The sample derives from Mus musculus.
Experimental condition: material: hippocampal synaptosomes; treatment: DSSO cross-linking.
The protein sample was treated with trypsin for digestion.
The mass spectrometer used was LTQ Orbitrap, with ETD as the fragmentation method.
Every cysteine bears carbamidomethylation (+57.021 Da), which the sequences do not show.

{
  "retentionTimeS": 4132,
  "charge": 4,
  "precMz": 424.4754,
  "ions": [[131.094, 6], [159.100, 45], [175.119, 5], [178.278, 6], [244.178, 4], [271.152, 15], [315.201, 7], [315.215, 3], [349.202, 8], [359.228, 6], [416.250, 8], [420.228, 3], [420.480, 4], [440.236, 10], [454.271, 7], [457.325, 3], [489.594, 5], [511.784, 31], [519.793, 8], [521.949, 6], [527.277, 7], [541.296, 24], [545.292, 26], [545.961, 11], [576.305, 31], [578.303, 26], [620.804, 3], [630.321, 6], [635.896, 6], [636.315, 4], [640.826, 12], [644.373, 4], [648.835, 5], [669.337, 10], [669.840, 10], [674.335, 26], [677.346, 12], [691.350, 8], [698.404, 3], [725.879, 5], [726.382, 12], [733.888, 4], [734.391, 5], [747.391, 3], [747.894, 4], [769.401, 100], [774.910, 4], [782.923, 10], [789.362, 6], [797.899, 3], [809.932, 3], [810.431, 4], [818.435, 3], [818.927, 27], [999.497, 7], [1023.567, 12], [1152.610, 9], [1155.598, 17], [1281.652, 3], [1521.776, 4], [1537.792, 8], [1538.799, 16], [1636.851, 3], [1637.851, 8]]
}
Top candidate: DLLGEEDIPREPRR
Assignment confidence: 99%
Precursor error: -1.3 ppm
Share of listed intensity explained: 69%
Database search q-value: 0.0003
From protein: Disks large homolog 4 (Dlg4, Q62108)
Location: 300-313
Taxon: Mus musculus
Order taken from the database: I8-P9, E11-P12
Assignments:
- z1, 159.100
- y1, 175.119
- z4++, 271.152
- z2, 315.201
- z5++, 349.202
- c3, 359.228
- c4, 416.250
- z7++, 454.271
- z8++, 511.784
- z13+++, 521.949
- z4, 541.296
- c5, 545.292
- z9++, 576.305
- c10++, 578.303
- z10++, 640.826
- z11++, 669.337
- z11++ 13C, 669.840
- c6, 674.335
- c12++, 691.350
- z5+H, 698.404
- z12++, 725.879
- c13++, 769.401
- c7, 789.362
- c9, 999.497
- z8+H, 1023.567
- z9+H, 1152.610
- c10, 1155.598
- z10+H, 1281.652
- c13, 1537.792